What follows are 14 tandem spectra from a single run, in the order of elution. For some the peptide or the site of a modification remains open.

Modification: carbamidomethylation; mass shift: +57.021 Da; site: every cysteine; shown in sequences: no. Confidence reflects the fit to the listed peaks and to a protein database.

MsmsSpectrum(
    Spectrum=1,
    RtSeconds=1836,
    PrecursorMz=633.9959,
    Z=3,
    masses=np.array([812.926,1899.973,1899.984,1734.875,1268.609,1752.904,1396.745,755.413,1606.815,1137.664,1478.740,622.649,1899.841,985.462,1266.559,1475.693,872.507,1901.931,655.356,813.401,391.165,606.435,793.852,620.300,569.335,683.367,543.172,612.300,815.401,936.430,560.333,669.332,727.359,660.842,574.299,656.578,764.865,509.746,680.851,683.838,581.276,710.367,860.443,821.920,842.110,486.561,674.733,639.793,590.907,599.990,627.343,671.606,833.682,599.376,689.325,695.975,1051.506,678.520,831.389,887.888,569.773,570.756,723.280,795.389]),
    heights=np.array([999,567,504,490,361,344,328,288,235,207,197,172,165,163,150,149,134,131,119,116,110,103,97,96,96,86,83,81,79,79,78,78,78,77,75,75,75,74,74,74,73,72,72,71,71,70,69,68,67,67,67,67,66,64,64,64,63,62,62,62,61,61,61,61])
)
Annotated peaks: 872.507 = y7; 1137.664 = y9 +HK; 569.335 = y9 2+; 655.356 = y11 2+ +GD; 1396.745 = y12 +S; 755.413 = y13 2+ +L; 812.926 = y14 2+ +D; 1752.904 = y15 +Q; 391.165 = b3 +FQD; 560.333 = y9-H2O 2+; 1899.984 = p
Rank 1: FQDLSGDHKFTHNLIK
Match confidence: probable, 90%
Competing matches: none in contention
Calculated monoisotopic mass: 1898.9639 Da
Precursor error: +1.0 ppm
Explained intensity: 35%
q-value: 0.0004
Protein match: Uncharacterized protein (D1632_17755, A0A3M7L9B2)
Residues: 58-73
Protein's organism: Chryseobacterium nematophagum
Observed mass: 1898.966 Da

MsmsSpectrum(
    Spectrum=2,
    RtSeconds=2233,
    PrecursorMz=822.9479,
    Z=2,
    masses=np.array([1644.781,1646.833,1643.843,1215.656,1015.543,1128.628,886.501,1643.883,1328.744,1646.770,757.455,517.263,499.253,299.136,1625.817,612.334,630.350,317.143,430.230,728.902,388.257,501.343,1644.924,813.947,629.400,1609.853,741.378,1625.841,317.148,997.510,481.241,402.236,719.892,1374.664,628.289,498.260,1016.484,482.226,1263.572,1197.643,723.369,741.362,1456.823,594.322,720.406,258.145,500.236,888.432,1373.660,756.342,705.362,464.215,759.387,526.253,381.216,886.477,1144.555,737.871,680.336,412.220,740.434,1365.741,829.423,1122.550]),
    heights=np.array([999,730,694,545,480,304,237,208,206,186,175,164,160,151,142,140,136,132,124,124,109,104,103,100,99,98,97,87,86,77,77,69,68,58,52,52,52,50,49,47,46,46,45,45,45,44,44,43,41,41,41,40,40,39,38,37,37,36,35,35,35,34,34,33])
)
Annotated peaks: 388.257 = y3 +IQK; 501.343 = y4 +I; 629.400 = y5 +Q; 757.455 = y6 +Q; 886.501 = y7 +E; 1015.543 = y8 +E; 1128.628 = y9 +I; 1215.656 = y10 +S; 1328.744 = y11 +L; 1456.823 = y12 +Q; 728.902 = y12 2+; 317.143 = b3 +STQ; 430.230 = b4 +L; 517.263 = b5 +S; 630.350 = b6 +I; 759.387 = b7 +E; 888.432 = b8 +E; 1016.484 = b9 +Q; 1144.555 = b10 +Q; 258.145 = y2-NH3; 740.434 = y6-NH3; 1197.643 = y10-H2O; 719.892 = y12-H2O 2+; 299.136 = b3-H2O; 412.220 = b4-H2O; 499.253 = b5-H2O; 500.236 = b5-NH3; 612.334 = b6-H2O; 741.378 = b7-H2O; 402.236 = a4; 813.947 = p-H2O 2+
Rank 1: STQLSIEEQQIIQK
Match confidence: confident, 99%
Competing matches: none in contention
Calculated monoisotopic mass: 1643.8730 Da
Precursor error: +5.0 ppm
Explained intensity: 49%
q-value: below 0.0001
Protein match: Thioredoxin family protein (D1632_07040, A0A3M7L9C5)
Residues: 152-165
Protein's organism: Chryseobacterium nematophagum
Observed mass: 1643.881 Da

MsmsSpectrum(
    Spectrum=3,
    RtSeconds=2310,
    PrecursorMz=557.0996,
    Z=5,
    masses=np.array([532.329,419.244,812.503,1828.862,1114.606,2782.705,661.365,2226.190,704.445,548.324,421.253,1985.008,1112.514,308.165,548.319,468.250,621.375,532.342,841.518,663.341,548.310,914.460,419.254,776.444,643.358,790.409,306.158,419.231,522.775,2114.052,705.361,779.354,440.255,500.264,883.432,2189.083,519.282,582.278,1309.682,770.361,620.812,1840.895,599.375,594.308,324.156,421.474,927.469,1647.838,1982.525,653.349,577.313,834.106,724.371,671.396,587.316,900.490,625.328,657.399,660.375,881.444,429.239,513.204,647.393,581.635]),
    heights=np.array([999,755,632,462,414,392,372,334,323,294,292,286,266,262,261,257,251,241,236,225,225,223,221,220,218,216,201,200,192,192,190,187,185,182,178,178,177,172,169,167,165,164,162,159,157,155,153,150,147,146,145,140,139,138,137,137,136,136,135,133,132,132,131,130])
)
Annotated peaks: 306.158 = y2 +MR; 419.244 = y3 +I; 532.329 = y4 +L; 661.365 = y5 +E; 790.409 = y6 +E; 914.460 = y15 2+; 421.253 = b4; 704.445 = b7 +GIL; 841.518 = b8 +H; 643.358 = y5-H2O
Rank 1: VLAHGILHLSGYKDKTEEEELIMR
Match confidence: probable, 90%
Competing matches: none in contention
Calculated monoisotopic mass: 2780.4531 Da
Precursor error: +3.1 ppm
Explained intensity: 26%
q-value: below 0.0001
Protein match: Endoribonuclease YbeY (ybeY, A0A3M7LFG7)
Residues: 101-124
Protein's organism: Chryseobacterium nematophagum
Observed mass: 2780.462 Da

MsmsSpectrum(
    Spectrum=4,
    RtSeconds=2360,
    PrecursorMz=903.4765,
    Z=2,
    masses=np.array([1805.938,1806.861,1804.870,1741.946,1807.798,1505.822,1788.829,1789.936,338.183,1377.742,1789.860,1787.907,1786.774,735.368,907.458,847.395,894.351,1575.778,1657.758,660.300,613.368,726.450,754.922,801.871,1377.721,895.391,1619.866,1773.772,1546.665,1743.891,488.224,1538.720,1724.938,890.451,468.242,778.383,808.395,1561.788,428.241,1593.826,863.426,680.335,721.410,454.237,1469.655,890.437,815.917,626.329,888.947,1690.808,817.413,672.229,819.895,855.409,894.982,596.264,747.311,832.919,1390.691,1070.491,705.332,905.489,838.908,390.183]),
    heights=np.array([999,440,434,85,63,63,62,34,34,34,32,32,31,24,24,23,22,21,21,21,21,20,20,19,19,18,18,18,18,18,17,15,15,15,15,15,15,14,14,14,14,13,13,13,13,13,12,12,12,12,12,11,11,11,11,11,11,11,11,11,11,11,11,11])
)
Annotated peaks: 338.183 = y2 +YR; 680.335 = y6; 808.395 = y7 +Q; 907.458 = y8 +V; 454.237 = y8 2+; 1377.721 = y12; 1505.822 = y13 +K; 1619.866 = y14 +N; 890.437 = y8-NH3; 1805.938 = p
Rank 1: WNKPIM[Oxidation]IVQGGIDYR
Match confidence: probable, 90%
Competing matches: none in contention
Calculated monoisotopic mass: 1804.9294 Da
Precursor error: +5.0 ppm
Explained intensity: 39%
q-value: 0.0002
Protein match: S9 family peptidase (D1632_08400, A0A3M7LCC1)
Residues: 597-611
Protein's organism: Chryseobacterium nematophagum
Observed mass: 1804.938 Da
Likely also present: MTNASDDM[Oxidation]SLLAIQGPK/2 at m/z 904.43, with 613.368 = y6; 726.450 = y7; 1390.691 = y13; 1575.778 = y15

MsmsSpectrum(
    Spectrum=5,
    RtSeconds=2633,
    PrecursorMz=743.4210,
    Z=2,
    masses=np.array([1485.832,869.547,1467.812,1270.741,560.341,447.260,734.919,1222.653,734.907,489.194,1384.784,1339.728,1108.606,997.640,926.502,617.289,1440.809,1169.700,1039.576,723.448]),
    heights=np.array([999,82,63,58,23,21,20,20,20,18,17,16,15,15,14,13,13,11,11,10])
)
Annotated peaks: 447.260 = y4; 560.341 = y5 +I; 1384.784 = y12; 926.502 = b8; 1039.576 = b9 +I; 1339.728 = b12 +SNV; 1108.606 = b10-H2O; 1222.653 = b11-H2O; 734.907 = p-NH3 2+; 1485.832 = p
Rank 1: TVQRLQAEISNVK
Match confidence: probable, 90%
Competing matches: none in contention
Calculated monoisotopic mass: 1484.8311 Da
Precursor error: -2.5 ppm
Explained intensity: 79%
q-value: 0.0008
Observed mass: 1484.827 Da

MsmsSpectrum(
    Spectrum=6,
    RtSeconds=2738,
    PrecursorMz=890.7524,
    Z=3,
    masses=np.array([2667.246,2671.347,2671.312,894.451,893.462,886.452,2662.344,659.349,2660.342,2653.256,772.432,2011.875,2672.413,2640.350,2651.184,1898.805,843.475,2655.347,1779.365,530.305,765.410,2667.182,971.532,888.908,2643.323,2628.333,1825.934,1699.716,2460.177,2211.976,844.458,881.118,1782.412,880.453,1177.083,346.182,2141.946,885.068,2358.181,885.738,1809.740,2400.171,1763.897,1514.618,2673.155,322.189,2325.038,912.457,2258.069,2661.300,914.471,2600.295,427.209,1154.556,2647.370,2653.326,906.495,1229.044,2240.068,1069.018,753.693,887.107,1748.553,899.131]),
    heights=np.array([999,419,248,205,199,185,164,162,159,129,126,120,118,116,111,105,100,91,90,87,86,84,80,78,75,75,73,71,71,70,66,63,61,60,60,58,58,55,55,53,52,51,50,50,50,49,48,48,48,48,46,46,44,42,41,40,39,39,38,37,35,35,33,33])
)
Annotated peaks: 346.182 = y3 +NGR; 530.305 = y5 +AL; 659.349 = y6 +E; 772.432 = y7 +I; 843.475 = y8 +A; 971.532 = y9 +Q; 888.908 = y16 2+; 765.410 = b7; 894.451 = b8 +E; 1514.618 = b13; 1699.716 = b15 +GQ; 1898.805 = b17 +QA; 2011.875 = b18 +I; 2211.976 = b20 +EA; 2325.038 = b21 +L; 1809.740 = b16-H2O; 885.068 = p-NH3 3+
Rank 1: SRGFGFIEM[Oxidation]NDDEGQQAIEALNGR
Match confidence: probable, 90%
Competing matches: none in contention
Calculated monoisotopic mass: 2669.2140 Da
Precursor error: +8.0 ppm
Explained intensity: 25%
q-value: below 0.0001
Protein match: RNA-binding protein (D1631_10345, A0A3M7TI25)
Residues: 41-64
Protein's organism: Chryseobacterium nematophagum
Observed mass: 2669.235 Da

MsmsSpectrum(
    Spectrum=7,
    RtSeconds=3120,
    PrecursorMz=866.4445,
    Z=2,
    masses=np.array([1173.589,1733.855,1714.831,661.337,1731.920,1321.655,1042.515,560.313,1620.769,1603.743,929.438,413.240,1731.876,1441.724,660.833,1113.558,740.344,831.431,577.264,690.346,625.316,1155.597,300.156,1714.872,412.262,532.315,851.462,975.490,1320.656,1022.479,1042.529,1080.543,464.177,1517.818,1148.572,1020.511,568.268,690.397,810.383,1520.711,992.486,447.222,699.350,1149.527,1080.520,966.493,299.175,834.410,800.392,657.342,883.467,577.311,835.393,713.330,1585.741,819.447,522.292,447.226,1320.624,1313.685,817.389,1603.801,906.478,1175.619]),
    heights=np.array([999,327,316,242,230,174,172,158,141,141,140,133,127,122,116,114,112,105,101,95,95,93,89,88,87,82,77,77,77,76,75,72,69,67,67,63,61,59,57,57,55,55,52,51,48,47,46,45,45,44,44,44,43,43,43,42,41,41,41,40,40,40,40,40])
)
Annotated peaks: 699.350 = y5; 800.392 = y6 +T; 929.438 = y7 +E; 1042.515 = y8 +L; 1155.597 = y9 +I; 464.177 = b4; 577.264 = b5 +L; 690.346 = b6 +I; 1585.741 = b13; 568.268 = y4-NH3
Rank 1: ANYDLILETNQYFK
Match confidence: probable, 90%
Competing matches: none in contention
Calculated monoisotopic mass: 1730.8516 Da
Precursor error: +13.2 ppm
Explained intensity: 13%
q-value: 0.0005
Protein match: MarR family transcriptional regulator (D1631_10855, A0A3M7THM9)
Residues: 182-195
Protein's organism: Chryseobacterium nematophagum
Observed mass: 1730.874 Da
Likely also present: ANLIFPTGSPSWSNIK/2 at m/z 866.46, with 831.431 = y7; 975.490 = y9; 1173.589 = y11; 1320.656 = y12

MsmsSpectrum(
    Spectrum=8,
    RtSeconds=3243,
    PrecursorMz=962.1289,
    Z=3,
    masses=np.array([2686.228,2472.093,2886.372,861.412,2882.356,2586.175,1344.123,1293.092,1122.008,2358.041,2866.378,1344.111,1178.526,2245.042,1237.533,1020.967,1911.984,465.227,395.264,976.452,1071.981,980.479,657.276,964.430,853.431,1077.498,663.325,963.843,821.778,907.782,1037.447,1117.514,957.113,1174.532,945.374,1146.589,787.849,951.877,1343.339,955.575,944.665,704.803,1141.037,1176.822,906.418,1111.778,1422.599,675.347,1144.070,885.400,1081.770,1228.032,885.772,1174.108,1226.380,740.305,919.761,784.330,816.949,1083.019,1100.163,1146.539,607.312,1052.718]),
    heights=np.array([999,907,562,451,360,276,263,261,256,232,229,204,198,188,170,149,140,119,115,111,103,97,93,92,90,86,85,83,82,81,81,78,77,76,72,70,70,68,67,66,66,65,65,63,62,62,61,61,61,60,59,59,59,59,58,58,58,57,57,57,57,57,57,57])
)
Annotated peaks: 861.412 = y7; 976.452 = y8 +D; 1077.498 = y9 +T; 1178.526 = y10 +T; 1422.599 = y12 +ED; 1020.967 = y17 2+; 1122.008 = y19 2+ +TT; 2358.041 = y20 +D; 2472.093 = y21 +N; 1293.092 = y22 2+ +L; 2686.228 = y23 +T; 1228.032 = y21-NH3 2+; 395.264 = b4-H2O
Rank 1: VVTLNDTTFNLMIEDTTDPTEYHSK
Match confidence: probable, 90%
Competing matches: none in contention
Calculated monoisotopic mass: 2883.3484 Da
Precursor error: +5.7 ppm
Explained intensity: 42%
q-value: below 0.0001
Observed mass: 2883.365 Da

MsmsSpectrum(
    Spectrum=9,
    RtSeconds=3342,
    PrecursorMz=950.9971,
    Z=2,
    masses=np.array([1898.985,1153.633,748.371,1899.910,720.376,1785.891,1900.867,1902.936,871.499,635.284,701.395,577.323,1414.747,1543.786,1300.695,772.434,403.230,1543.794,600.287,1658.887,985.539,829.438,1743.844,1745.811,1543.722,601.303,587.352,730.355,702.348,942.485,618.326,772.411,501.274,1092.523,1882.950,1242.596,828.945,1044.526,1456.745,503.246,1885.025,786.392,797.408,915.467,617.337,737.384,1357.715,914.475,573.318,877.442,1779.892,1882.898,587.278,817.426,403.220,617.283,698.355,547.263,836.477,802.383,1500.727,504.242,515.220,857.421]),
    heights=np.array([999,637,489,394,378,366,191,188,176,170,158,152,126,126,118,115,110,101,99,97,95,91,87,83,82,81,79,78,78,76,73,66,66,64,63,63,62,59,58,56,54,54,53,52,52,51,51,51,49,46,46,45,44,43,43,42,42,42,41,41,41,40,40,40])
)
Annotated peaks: 403.230 = y3 +EVR; 587.352 = y5 +AI; 701.395 = y6 +N; 772.434 = y7 +A; 871.499 = y8 +V; 985.539 = y9 +N; 1153.633 = y11 +PA; 577.323 = y11 2+; 1300.695 = y12 +F; 1357.715 = y13 +G; 1414.747 = y14 +G; 1543.786 = y15 +E; 828.945 = y16 2+ +L; 601.303 = b6; 748.371 = b7 +F; 730.355 = b7-H2O; 720.376 = a7; 942.485 = p-NH3 2+
Rank 1: IMLEGGFPANVANAIEVR
Match confidence: confident, 99%
Competing matches: none in contention
Calculated monoisotopic mass: 1899.9877 Da
Precursor error: -4.2 ppm
Explained intensity: 40%
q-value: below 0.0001
Protein match: SusF/SusE family outer membrane protein (D1632_09155, A0A3M7LAJ1)
Residues: 109-126
Protein's organism: Chryseobacterium nematophagum
Observed mass: 1899.980 Da

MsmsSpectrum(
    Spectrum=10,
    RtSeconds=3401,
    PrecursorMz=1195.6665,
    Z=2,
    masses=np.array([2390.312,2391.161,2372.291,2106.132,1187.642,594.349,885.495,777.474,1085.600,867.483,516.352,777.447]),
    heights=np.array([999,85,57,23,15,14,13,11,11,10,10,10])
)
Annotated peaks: 516.352 = y4; 777.474 = y6 +FN; 885.495 = b8; 1085.600 = b10 +TV; 867.483 = b8-H2O; 2390.312 = p
Rank 1: LGLITNSWTVNDVTVFNQLKK
Match confidence: possible, 60%
Competing matches: none in contention
Observed mass: 2389.318 Da

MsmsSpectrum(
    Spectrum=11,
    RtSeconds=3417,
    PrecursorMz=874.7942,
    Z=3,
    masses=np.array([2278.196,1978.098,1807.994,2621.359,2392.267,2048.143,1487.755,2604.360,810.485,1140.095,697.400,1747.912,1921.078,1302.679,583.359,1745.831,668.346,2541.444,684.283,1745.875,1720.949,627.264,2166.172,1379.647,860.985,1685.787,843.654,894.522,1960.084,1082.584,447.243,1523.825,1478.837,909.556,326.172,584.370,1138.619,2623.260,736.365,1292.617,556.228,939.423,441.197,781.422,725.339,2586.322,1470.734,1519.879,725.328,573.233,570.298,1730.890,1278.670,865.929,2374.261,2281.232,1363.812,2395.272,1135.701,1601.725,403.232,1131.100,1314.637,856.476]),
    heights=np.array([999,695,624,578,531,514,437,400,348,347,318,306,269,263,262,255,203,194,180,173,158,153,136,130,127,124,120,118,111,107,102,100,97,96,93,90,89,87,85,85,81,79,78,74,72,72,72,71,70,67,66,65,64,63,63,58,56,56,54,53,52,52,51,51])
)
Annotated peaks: 403.232 = y4; 668.346 = y6 +HQ; 781.422 = y7 +I; 894.522 = y8 +L; 1135.701 = y10 +KI; 1363.812 = y12 +ID; 1478.837 = y13 +D; 1720.949 = y15 +IE; 860.985 = y15 2+; 1807.994 = y16 +S; 1921.078 = y17 +L; 1978.098 = y18 +G; 1082.584 = y20 2+ +DA; 1140.095 = y21 2+ +D; 2392.267 = y22 +I; 1960.084 = y18-H2O; 1131.100 = y21-H2O 2+; 2374.261 = y22-H2O; 326.172 = b3-H2O; 441.197 = b4-H2O; 556.228 = b5-H2O; 627.264 = b6-H2O; 684.283 = b7-H2O
Rank 1: ETIDDAGLSIEDIDKILIHQANAK
Match confidence: confident, 99%
Competing matches: none in contention
Calculated monoisotopic mass: 2621.3548 Da
Precursor error: +2.3 ppm
Explained intensity: 37%
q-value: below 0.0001
Observed mass: 2621.361 Da

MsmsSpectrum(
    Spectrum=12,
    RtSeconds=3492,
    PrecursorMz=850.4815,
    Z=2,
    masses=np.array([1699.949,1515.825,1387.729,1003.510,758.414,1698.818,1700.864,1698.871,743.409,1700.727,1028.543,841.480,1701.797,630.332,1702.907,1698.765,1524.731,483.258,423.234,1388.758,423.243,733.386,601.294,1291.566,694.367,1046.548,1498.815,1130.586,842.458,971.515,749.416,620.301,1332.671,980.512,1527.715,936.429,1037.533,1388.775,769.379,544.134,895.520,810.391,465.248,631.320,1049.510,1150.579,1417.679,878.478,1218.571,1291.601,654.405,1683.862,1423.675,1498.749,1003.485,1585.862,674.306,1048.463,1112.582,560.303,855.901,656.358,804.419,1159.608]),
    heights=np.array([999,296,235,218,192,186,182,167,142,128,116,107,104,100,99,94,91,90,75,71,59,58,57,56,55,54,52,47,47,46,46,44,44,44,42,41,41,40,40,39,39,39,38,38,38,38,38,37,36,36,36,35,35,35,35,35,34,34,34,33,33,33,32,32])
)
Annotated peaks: 620.301 = y5; 733.386 = y6 +L; 804.419 = y7 +A; 1046.548 = y9 +EL; 1387.729 = y12 +PMI; 694.367 = y12 2+; 1515.825 = y13 +K; 758.414 = y13 2+; 654.405 = b6; 1028.543 = y9-H2O; 749.416 = y13-H2O 2+; 1699.949 = p
Rank 1: ALKPMIELALESAWK
Match confidence: probable, 90%
Competing matches: none in contention
Calculated monoisotopic mass: 1698.9379 Da
Precursor error: +6.2 ppm
Explained intensity: 39%
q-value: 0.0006
Protein match: Uridine phosphorylase (deoD, A0A3M7LCE0)
Residues: 220-234
Protein's organism: Chryseobacterium nematophagum
Observed mass: 1698.948 Da

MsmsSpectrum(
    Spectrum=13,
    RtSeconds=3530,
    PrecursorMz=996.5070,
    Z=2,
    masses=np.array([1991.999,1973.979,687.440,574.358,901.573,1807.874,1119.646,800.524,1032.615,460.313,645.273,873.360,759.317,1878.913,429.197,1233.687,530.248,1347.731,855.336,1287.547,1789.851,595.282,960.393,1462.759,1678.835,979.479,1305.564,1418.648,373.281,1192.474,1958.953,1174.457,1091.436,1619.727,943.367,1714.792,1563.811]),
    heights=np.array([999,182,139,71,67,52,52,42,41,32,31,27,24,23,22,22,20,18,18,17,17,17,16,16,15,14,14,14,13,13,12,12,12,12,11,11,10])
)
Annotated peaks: 373.281 = y3 +LLK; 460.313 = y4 +S; 574.358 = y5 +N; 687.440 = y6 +L; 800.524 = y7 +I; 901.573 = y8 +T; 1032.615 = y9 +M; 1119.646 = y10 +S; 1233.687 = y11 +N; 1347.731 = y12 +N; 1462.759 = y13 +D; 1563.811 = y14 +T; 1678.835 = y15 +D; 1807.874 = y16 +E; 1878.913 = y17 +A; 429.197 = b4; 530.248 = b5 +T; 645.273 = b6 +D; 759.317 = b7 +N; 873.360 = b8 +N; 960.393 = b9 +S; 1091.436 = b10 +M; 1192.474 = b11 +T; 1305.564 = b12 +I; 1418.648 = b13 +L; 1619.727 = b15 +NS; 1789.851 = y16-H2O; 943.367 = b9-NH3; 1287.547 = b12-H2O; 1714.792 = b16-H2O; 1991.999 = p
Rank 1: LAEDTDNNSMTILNSLLK
Match confidence: confident, 99%
Competing matches: none in contention
Calculated monoisotopic mass: 1990.9881 Da
Precursor error: +5.7 ppm
Explained intensity: 88%
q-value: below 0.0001
Observed mass: 1990.999 Da

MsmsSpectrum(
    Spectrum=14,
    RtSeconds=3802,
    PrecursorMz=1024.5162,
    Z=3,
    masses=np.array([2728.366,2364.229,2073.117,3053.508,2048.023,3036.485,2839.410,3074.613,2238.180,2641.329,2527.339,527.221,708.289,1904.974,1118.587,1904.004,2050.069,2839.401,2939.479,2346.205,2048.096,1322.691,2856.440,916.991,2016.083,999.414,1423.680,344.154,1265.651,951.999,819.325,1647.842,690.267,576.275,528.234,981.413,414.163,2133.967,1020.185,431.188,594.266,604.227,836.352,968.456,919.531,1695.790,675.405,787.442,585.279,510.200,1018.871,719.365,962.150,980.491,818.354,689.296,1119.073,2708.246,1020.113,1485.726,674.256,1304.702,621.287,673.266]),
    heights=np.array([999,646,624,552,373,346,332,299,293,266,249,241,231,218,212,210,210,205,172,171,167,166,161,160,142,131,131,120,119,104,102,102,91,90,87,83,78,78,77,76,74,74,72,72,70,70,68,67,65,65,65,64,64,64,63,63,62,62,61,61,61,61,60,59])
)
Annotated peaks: 675.405 = y6; 1647.842 = y15; 951.999 = y18 2+ +AAL; 2016.083 = y19 +L; 2073.117 = y20 +G; 1118.587 = y21 2+ +Y; 2364.229 = y22 +Q; 2641.329 = y24 +NY; 2728.366 = y25 +S; 2856.440 = y26 +Q; 344.154 = b3 +NTQ; 431.188 = b4 +S; 708.289 = b6 +NY; 836.352 = b7 +Q; 999.414 = b8 +Y; 2346.205 = y22-H2O; 2839.401 = y26-NH3; 2939.479 = y27-H2O; 414.163 = b4-NH3; 527.221 = b5-H2O; 819.325 = b7-NH3; 981.413 = b8-H2O; 2708.246 = b25-H2O
Rank 1: NTQSNYQYGLAALTEVLDTENALTDAKK
Match confidence: probable, 90%
Competing matches: none in contention
Calculated monoisotopic mass: 3070.5095 Da
Precursor error: +5.6 ppm
Explained intensity: 47%
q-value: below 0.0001
Observed mass: 3070.527 Da

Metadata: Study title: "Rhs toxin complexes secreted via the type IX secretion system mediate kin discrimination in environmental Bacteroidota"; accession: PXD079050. Derived from Chryseobacterium nematophagum. Sample conditions: material: culture supernatant (secreted proteins); time: overnight culture; extract: TCA precipitation. The digestion used trypsin. The data come from timsTOF HT.